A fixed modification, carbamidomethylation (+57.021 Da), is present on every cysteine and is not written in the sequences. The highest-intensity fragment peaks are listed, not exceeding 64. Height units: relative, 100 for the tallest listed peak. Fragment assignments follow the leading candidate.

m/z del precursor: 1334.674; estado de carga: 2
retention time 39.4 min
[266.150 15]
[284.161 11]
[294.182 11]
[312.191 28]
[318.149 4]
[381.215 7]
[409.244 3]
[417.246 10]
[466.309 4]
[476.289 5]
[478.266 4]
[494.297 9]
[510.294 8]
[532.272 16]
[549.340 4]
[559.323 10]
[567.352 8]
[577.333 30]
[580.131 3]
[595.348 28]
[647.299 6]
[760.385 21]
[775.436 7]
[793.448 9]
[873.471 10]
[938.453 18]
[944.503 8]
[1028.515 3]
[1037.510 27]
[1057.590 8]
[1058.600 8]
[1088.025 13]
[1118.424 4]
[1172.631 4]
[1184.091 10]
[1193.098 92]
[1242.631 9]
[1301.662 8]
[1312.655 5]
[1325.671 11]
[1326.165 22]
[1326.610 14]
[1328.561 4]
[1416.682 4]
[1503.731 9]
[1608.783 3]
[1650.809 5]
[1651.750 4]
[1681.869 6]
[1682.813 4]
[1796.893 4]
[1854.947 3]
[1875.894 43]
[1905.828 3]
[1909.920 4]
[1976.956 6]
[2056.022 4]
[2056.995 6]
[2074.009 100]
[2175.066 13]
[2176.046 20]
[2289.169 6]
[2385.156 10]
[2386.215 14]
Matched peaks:
mz,ion
266.150,b3-H2O
284.161,b3
294.182,int(PLT-H2O)
312.191,int(PLT)
381.215,b4
409.244,int(PLTP)
417.246,y3
476.289,b5-H2O
494.297,b5
510.294,int(PLTPT)
532.272,y4
567.352,a6
577.333,b6-H2O
595.348,b6
647.299,y5
760.385,y6
775.436,b8-H2O
793.448,b8
873.471,y7
938.453,y16++
944.503,y8
1028.515,y18-H2O++
1037.510,y18++
1057.590,y9
1058.600,y9 isotope
1088.025,y19++
1172.631,y10
1184.091,y21-H2O++
1193.098,y21++
1242.631,y22++
1301.662,y11
1325.671,precursor-H2O++
1326.165,precursor-NH3++
1416.682,y12
1503.731,y13
1650.809,y14
1875.894,y16
1976.956,y17
2056.022,y18-H2O
2056.995,y18-NH3
2074.009,y18
2175.066,y19
2385.156,y21
Call: PSVPLTPTPQFSDEDLAILDDIER (99%)
Mods: none
Elemental formula: C118H186N28O42
Matched intensity: 85%

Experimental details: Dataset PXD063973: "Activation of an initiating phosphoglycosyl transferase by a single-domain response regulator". The biological source of the sample is Myxococcus xanthus DK 1622. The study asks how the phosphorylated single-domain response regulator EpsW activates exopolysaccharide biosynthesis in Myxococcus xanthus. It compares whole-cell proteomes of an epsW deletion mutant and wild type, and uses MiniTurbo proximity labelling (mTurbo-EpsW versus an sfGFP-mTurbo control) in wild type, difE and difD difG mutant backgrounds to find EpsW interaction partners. Sample conditions: strain: DK1622 background; material: cells. The digestion used trypsin. Spectra from Orbitrap Exploris 480, fragmentation method HCD.